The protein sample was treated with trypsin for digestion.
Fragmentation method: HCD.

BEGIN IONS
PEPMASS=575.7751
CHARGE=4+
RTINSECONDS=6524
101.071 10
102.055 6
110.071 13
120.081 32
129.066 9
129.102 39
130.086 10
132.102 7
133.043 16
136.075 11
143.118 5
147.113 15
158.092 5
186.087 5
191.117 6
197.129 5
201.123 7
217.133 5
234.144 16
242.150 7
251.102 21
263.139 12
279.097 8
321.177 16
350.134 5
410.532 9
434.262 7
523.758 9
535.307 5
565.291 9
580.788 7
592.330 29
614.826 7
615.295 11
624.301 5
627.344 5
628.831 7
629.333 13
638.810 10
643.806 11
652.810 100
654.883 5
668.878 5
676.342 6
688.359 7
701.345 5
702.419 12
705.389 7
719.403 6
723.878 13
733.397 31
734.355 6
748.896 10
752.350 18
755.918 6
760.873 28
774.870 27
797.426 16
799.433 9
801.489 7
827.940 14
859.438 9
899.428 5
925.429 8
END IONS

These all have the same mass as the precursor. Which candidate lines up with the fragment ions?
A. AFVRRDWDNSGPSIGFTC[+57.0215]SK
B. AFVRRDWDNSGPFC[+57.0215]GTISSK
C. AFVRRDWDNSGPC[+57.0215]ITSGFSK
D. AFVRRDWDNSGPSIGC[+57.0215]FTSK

The answer is B. Matched b and y fragment ions: 8 for A, 12 for B, 9 for C and 8 for D.

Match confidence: confident
Ion assignments:
120.08 immonium F
129.10 y1-H2O
130.09 y1-NH3
133.04 immonium C(cam)
147.11 y1
191.12 a2
201.12 int(IS)
234.14 y2
321.18 y3
434.26 y4
523.76 b8++
535.31 y5
580.79 b9++
592.33 y6
615.30 b10-H2O++
624.30 b10++
643.81 b11-H2O++
652.81 b11++
734.36 y7-H2O
774.87 b13++
899.43 y8